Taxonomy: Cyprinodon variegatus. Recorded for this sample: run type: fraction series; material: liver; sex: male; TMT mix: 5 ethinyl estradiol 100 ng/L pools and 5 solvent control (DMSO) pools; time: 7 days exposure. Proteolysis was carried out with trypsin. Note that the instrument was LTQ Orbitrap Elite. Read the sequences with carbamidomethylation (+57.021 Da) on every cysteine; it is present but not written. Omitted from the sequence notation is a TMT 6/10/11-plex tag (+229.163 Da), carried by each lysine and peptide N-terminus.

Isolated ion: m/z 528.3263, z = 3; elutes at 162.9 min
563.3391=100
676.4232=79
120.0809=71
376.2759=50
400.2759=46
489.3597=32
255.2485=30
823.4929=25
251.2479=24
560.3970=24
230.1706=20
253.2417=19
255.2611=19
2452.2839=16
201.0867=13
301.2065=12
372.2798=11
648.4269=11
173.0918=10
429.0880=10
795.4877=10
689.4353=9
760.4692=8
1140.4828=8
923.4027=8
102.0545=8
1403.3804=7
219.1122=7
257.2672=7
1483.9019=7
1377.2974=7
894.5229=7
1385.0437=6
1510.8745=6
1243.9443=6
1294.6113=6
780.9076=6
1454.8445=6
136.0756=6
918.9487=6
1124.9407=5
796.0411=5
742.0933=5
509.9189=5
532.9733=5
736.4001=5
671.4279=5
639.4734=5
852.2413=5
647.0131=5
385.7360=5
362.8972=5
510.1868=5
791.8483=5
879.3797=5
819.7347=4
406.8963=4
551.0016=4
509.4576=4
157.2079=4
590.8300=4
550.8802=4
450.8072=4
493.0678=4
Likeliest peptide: AVYLFAEALK (almost certain)
Mods: only the fixed ones | Monoisotopic mass: 1581.9536 Da | Precursor mass error: +2.2 ppm | Backbone bonds with an ion: 9 of 9 | Protein: glutathione transferase (A0A3Q2FE54) | Residues: 15-24 | Species: Cyprinodon variegatus | Stretches of unproven order: none
Ion assignments:
- y1, 376.28
- y2, 489.36
- y3, 560.40
- y4, 689.44
- y5, 760.47
- b1, 301.21
- b2, 400.28
- b3, 563.34
- b4, 676.42
- b5, 823.49
- b6, 894.52
- y4-H2O, 671.43
- a2, 372.28
- a4, 648.43
- internal-AE-CO, 173.09
- internal-AE, 201.09
- internal-FA, 219.11
- imm E, 102.05
- imm F, 120.08
- imm Y, 136.08
- intact tag, 230.17